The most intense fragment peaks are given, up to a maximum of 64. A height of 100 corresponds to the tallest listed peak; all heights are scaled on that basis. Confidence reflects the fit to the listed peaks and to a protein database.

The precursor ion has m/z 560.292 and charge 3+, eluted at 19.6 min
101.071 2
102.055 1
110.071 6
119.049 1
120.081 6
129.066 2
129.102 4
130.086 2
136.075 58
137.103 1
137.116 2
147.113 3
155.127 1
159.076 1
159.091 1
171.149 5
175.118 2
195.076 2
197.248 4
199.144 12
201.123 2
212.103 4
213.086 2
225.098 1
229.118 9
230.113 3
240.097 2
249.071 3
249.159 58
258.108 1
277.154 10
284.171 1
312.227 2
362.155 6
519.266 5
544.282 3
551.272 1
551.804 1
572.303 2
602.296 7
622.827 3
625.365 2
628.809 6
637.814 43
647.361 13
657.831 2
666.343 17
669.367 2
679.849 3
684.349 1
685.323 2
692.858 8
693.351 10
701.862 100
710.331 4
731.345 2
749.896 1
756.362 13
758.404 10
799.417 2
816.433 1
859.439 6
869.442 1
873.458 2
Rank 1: YIASTQRPDGTWRK, 99%
PTMs: none; Formula: C74H115N23O22; Intensity explained: 65%; Backbone bonds with an ion: 8 of 13; Precursor neutral mass: 1677.854 Da
Peak assignments: Q immonium (101.071), y1-H2O (129.102), y1-NH3 (130.086), Y immonium (136.075), y1 (147.113), internal AS (159.076), W immonium (159.091), internal TQ-H2O (212.103), internal PD (213.086), internal TQ (230.113), a2 (249.159), b2 (277.154), y9^2 (572.303), y10^2 (622.827), y5 (647.361), y11-NH3^2 (657.831), y11^2 (666.343), y12-H2O^2 (692.858), y12-NH3^2 (693.351), y12^2 (701.862), y13-NH3^2 (749.896), y13^2 (758.404), y7 (859.439)

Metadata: The sample material stems from Homo sapiens. Sample details: strain: HEK293; material: cells; extract: total proteome; method: SILAC labelling; fraction: 06. Digestion was done with trypsin. The fragmentation method was HCD.